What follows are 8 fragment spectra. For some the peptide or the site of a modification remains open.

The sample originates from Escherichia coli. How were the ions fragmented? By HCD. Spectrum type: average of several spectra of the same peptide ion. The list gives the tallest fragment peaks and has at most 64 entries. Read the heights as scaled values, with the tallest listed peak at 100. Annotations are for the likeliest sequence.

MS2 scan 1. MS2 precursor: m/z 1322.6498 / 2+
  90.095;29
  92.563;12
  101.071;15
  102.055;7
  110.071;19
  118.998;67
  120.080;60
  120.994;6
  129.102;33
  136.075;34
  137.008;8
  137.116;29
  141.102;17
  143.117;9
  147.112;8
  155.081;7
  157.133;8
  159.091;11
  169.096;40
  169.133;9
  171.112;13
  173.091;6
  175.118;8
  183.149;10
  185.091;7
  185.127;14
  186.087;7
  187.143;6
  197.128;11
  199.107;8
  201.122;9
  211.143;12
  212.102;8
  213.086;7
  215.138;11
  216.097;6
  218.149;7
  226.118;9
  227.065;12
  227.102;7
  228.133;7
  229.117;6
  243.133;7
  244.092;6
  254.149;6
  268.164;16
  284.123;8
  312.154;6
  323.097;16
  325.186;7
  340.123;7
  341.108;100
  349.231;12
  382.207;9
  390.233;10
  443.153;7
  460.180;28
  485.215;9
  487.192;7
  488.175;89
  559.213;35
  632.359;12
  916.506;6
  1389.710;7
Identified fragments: 147.112 y_1; 218.149 y_2; 390.233 y_4; 632.359 y_6; 916.506 y_9; 1389.710 y_14; 227.065 b_2; 341.108 b_3; 488.175 b_4; 559.213 b_5; 129.102 y_1-H2O; 201.122 y_2-NH3; 323.097 b_3-H2O; 460.180 a_4; 268.164 internal PAV; 382.207 internal PAVN; 485.215 internal PAVNC; 102.055 E immonium; 120.080 F immonium
Proposed peptide: E(-18.01)N(+0.98)NFALPAVNCVGTDSINAVLETAAK
Conf.: likely, 75%
Next best: E(-18.01)NN(+0.98)FALPAVNCVGTDSINAVLETAAK, unlikely, 15%
Localization is not certain.

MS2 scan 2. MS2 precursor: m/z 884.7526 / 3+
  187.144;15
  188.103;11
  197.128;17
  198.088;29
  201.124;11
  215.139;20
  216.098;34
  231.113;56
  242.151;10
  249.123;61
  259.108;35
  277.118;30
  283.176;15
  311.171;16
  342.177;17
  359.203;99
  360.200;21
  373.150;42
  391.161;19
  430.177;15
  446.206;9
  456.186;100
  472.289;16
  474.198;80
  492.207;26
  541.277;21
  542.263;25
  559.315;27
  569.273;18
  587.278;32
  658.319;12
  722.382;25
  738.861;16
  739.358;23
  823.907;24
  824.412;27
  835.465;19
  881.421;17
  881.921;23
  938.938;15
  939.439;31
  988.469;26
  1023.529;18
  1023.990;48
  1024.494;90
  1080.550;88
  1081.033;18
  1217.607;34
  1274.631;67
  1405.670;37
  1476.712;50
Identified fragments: 359.203 y_3; 472.289 y_4; 559.315 y_5; 722.382 y_6; 835.465 y_7; 1023.529 y_9; 1080.550 y_10; 1217.607 y_11; 1274.631 y_12; 1405.670 y_13; 1476.712 y_14; 738.861 y_14++; 823.907 y_16++; 881.421 y_17++; 938.938 y_18++; 988.469 y_19++; 1023.990 y_20++; 277.118 b_2; 342.177 y_3-NH3; 259.108 b_2-H2O; 249.123 a_2; 187.144 internal TI-CO; 197.128 internal TI-H2O; 201.124 internal SL; 215.139 internal TI; 242.151 internal GIA; 360.200 y_3 isotope; 739.358 y_14++ isotope; 824.412 y_16++ isotope; 881.921 y_17++ isotope; 939.439 y_18++ isotope; 1024.494 y_20++ isotope
Proposed peptide: EFN(+0.98)TIAVDDGIAMGHGGMLYSLPSR
Conf.: confident, 99%

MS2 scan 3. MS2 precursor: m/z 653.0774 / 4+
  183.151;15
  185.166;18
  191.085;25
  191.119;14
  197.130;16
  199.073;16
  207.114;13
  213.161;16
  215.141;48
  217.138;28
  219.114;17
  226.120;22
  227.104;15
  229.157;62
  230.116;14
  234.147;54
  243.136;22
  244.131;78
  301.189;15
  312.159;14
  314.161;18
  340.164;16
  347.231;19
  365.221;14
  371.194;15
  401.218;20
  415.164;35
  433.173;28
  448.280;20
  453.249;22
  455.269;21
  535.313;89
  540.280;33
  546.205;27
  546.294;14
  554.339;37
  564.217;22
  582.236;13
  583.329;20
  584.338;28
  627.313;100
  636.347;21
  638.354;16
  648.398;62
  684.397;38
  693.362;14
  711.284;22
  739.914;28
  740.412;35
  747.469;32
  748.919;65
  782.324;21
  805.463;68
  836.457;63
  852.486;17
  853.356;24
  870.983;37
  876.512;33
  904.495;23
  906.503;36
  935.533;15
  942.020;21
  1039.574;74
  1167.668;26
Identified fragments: 234.147 y_2; 347.231 y_3; 448.280 y_4; 535.313 y_5; 648.398 y_6; 747.469 y_7; 876.512 y_8; 1039.574 y_9; 1167.668 y_10; 584.338 y_10++; 684.397 y_12++; 748.919 y_13++; 805.463 y_14++; 199.073 b_2; 433.173 b_4; 564.217 b_5; 711.284 b_6; 782.324 b_7; 853.356 b_8; 739.914 y_13-H2O++; 740.412 y_13-NH3++; 415.164 b_4-H2O; 546.205 b_5-H2O; 185.166 internal VI-CO; 191.119 internal FA-CO; 197.130 internal TL-H2O; 213.161 internal VI; 215.141 internal TL; 219.114 internal FA; 243.136 internal LE
Proposed peptide: E(-18.01)SFSMFAAM(+15.99)LESLKYEVISTLSK
Conf.: confident, 98%

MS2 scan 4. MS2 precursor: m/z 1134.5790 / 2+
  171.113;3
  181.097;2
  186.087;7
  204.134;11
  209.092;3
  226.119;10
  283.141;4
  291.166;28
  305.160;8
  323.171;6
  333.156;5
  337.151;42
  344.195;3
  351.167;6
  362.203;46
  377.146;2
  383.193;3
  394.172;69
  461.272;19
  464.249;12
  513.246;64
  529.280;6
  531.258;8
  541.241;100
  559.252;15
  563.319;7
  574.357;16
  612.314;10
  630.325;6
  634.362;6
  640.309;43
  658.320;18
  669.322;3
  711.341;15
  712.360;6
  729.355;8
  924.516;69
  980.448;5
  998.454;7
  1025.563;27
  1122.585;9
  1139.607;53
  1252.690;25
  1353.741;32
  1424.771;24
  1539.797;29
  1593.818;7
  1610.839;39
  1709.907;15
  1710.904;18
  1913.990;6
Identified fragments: 204.134 y_2; 291.166 y_3; 362.203 y_4; 461.272 y_5; 574.357 y_6; 209.092 b_2; 337.151 b_3; 394.172 b_4; 541.241 b_5; 640.309 b_6; 711.341 b_7; 998.454 b_10; 344.195 y_4-H2O; 924.516 y_10-NH3; 1025.563 y_11-NH3; 1139.607 y_12-H2O; 1252.690 y_13-H2O; 1353.741 y_14-H2O; 1424.771 y_15-H2O; 1539.797 y_16-H2O; 1610.839 y_17-H2O; 1709.907 y_18-H2O; 1710.904 y_18-NH3; 1913.990 y_20-H2O; 377.146 b_4-NH3; 980.448 b_10-H2O; 181.097 a_2; 513.246 a_5; 612.314 a_6; 171.113 internal VA; 186.087 internal QG; 226.119 internal PQ; 283.141 internal PQG; 333.156 internal QGF; 529.280 internal PQGFV
Proposed peptide: E(-18.01)PQGFVADATIN(+0.98)TPNGVLVASGK
Conf.: possible, 55%
Next best: E(-18.01)PQGFVADATINTPN(+0.98)GVLVASGK, possible, 45%
Localization is not certain.

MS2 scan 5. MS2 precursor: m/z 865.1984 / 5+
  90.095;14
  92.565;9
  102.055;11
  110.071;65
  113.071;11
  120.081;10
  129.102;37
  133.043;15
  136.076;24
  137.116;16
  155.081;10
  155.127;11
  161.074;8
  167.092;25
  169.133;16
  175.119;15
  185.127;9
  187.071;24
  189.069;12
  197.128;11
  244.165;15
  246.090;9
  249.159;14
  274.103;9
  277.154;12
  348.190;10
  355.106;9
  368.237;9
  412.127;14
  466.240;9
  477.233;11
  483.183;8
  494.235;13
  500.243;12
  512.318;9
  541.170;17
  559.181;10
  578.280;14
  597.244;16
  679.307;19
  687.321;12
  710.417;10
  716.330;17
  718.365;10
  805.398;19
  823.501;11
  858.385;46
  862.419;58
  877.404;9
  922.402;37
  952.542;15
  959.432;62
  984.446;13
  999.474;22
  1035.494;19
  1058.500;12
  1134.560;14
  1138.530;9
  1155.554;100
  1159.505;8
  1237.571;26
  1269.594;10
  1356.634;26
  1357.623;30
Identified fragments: 175.119 y_1; 718.365 y_6; 805.398 y_7; 862.419 y_8; 999.474 y_9; 500.243 y_9++; 1159.505 y_10; 679.307 y_12++; 922.402 y_16++; 512.318 b_4; 710.417 b_6; 823.501 b_7; 952.542 b_8; 1356.634 b_11; 984.446 b_18++; 102.055 a_1; 110.071 H immonium; 133.043 C(cam) immonium; 1357.623 b_11 isotope
Proposed peptide: EIRIPTLEEC(+57.02)DVCHGSGAKPGTQPQTC(+57.02)PTC(+57.02)HGSGQVQMR
Conf.: probable, 90%

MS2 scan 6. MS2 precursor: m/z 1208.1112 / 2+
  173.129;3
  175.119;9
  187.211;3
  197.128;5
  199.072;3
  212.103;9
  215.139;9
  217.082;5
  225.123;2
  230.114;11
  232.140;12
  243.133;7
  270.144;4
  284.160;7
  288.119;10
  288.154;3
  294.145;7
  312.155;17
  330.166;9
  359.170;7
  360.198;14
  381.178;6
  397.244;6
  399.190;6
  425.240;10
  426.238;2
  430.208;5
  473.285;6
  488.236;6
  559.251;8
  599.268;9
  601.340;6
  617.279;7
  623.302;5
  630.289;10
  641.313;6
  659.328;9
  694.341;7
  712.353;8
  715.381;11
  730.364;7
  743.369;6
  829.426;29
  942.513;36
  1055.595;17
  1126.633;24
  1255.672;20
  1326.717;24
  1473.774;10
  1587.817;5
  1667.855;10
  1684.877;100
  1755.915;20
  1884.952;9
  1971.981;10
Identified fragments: 175.119 y_1; 232.140 y_2; 360.198 y_3; 473.285 y_4; 601.340 y_5; 715.381 y_6; 829.426 y_7; 942.513 y_8; 1055.595 y_9; 1126.633 y_10; 1255.672 y_11; 1326.717 y_12; 1473.774 y_13; 243.133 b_2; 330.166 b_3; 659.328 b_6; 730.364 b_7; 1667.855 y_15-H2O; 225.123 b_2-H2O; 312.155 b_3-H2O; 425.240 b_4-H2O; 641.313 b_6-H2O; 712.353 b_7-H2O; 215.139 a_2; 199.072 internal SE-H2O; 217.082 internal SE; 270.144 internal SLS-H2O; 288.119 internal SEA; 288.154 internal SLS; 426.238 b_4-H2O isotope
Proposed peptide: EISLSEAPN(+0.98)FAEAIINNQIQGR
Conf.: confident, 99%

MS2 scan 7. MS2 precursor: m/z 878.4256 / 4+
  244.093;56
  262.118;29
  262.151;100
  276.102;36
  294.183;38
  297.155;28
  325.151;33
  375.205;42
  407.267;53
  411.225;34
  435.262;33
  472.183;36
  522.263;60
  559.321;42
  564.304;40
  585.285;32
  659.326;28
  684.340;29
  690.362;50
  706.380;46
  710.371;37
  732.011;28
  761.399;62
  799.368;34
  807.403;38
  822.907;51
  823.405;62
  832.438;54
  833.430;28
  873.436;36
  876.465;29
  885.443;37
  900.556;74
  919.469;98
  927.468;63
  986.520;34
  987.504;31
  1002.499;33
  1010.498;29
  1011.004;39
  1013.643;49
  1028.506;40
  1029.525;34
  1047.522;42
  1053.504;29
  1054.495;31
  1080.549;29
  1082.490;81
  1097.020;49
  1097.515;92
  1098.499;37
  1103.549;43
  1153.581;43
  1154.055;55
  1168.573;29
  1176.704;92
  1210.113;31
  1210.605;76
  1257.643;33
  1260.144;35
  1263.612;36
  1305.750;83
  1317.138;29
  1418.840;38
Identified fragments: 262.151 y_2; 585.285 y_5; 684.340 y_6; 799.368 y_7; 927.468 y_8; 885.443 y_16++; 1097.515 y_20++; 732.011 y_20+++; 1154.055 y_21++; 1210.605 y_22++; 807.403 y_22+++; 1260.144 y_23++; 1317.138 y_24++; 244.093 b_2; 876.465 y_16-H2O++; 1002.499 y_18-H2O++; 325.151 b_3-H2O; 472.183 b_4-H2O; 375.205 internal LFN
Proposed peptide: ENVM(+15.99)QLFNVLLGDN(+0.98)HGLDIDTLDKDVAHDSR
Conf.: possible, 60%
Next best: ENVM(+15.99)QLFN(+0.98)VLLGDNHGLDIDTLDKDVAHDSR, unlikely, 30%
Localization is not certain.

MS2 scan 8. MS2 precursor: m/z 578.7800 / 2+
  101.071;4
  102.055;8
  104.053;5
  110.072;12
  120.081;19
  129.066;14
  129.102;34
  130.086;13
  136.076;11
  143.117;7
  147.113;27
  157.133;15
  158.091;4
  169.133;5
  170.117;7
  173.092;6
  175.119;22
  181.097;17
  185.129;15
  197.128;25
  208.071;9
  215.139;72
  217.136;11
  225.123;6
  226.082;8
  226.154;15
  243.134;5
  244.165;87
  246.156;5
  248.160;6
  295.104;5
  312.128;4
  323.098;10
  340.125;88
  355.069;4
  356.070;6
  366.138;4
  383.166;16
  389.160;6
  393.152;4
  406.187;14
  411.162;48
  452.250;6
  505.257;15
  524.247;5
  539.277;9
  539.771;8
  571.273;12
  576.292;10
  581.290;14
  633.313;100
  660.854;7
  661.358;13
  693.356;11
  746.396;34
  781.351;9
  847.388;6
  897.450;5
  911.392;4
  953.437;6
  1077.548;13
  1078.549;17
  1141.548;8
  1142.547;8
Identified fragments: 175.119 y_1; 246.156 y_2; 406.187 y_3; 505.257 y_4; 576.292 y_5; 633.313 y_6; 746.396 y_7; 226.082 b_2; 340.125 b_3; 411.162 b_4; 524.247 b_5; 158.091 y_1-NH3; 389.160 y_3-NH3; 208.071 b_2-H2O; 323.098 b_3-NH3; 393.152 b_4-H2O; 312.128 a_3; 383.166 a_4
Proposed peptide: E(-18.01)NNALGAVC(+57.02)AR
Conf.: confident, 99%